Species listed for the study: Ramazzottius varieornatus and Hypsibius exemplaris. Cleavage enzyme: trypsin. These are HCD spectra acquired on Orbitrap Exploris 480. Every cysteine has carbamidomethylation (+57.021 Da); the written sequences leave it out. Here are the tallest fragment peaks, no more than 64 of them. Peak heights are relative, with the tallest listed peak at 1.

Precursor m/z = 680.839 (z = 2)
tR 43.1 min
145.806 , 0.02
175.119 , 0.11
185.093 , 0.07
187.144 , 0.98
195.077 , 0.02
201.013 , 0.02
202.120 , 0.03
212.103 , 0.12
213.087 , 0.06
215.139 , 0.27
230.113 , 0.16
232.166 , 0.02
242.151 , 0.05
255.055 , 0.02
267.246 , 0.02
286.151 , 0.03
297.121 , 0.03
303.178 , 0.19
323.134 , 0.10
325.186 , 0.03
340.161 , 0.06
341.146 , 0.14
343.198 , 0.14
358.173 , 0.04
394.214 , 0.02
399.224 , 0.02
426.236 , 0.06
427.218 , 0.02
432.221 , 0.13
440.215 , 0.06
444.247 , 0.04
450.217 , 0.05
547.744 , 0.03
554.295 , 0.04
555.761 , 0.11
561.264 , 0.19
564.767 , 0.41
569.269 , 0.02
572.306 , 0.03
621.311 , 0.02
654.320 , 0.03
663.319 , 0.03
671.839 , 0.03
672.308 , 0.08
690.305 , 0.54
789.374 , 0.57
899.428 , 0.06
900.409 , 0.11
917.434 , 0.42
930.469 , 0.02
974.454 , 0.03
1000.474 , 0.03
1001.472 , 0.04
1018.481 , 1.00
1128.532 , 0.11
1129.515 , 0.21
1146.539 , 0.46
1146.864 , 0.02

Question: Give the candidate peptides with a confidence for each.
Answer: TLQTQVEEEQR
Chance of being right: 0.99

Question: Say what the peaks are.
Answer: [(1018.481, "y8"), (187.144, "a2"), (789.374, "y6"), (690.305, "y5"), (1146.539, "y9"), (917.434, "y7"), (564.767, "y9-H2O(2+)"), (215.139, "b2"), (1129.515, "y9-NH3"), (303.178, "y2"), (561.264, "y4"), (230.113, "internal-QT"), (343.198, "b3"), (432.221, "y3"), (212.103, "internal-QT-H2O"), (175.119, "y1"), (900.409, "y7-NH3"), (1128.532, "y9-H2O"), (899.428, "y7-H2O"), (426.236, "b4-H2O"), (340.161, "internal-QTQ-H2O"), (242.151, "internal-LQ"), (450.217, "y7-H2O(2+)"), (444.247, "b4"), (1001.472, "y8-H2O+i"), (554.295, "b5-H2O"), (358.173, "internal-QTQ"), (1000.474, "y8-H2O"), (202.120, "internal-QT-CO"), (325.186, "b3-H2O"), (671.839, "precursor-H2O(2+)"), (286.151, "y2-NH3"), (572.306, "b5"), (621.311, "y10-H2O(2+)"), (427.218, "b4-NH3")]